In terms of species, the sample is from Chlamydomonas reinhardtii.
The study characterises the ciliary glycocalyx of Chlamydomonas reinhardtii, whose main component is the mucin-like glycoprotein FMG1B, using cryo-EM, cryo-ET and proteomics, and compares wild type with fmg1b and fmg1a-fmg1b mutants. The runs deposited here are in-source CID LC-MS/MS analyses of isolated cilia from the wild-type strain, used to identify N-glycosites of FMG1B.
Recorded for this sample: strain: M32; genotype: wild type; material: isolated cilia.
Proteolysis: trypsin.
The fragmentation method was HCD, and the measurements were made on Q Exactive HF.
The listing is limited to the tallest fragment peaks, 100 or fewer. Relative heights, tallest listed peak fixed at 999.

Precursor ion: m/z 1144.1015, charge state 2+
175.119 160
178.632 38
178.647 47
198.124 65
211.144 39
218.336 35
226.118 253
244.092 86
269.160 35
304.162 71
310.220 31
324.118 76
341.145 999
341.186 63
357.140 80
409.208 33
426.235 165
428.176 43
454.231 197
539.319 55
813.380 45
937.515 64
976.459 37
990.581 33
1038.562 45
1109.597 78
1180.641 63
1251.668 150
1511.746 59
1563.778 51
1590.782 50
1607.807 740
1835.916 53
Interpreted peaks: 175.119 [y1] | 937.515 [y9] | 1038.562 [y10] | 1109.597 [y11] | 1180.641 [y12] | 1251.668 [y13] | 1607.807 [y17] | 1835.916 [y19] | 1590.782 [y17-NH3] | 244.092 [internal-GDA] | 341.145 [internal-PQD] | 357.140 [internal-PSGD] | 428.176 [internal-PSGDA] | 454.231 [internal-LPQD]
ID: LLPQDIPSGDAAATAAVFTTATR (confidence 90%)
Theoretical neutral mass: 2286.1856 Da
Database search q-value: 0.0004
Protein match: Uncharacterized protein (CHLRE_09g409600v5, A0A2K3DFJ1)
Taxon: Chlamydomonas reinhardtii
Observed mass: 2286.188 Da
Order not shown by the fragments: L1-Q4, D5-I6, P7-D10, A15-T22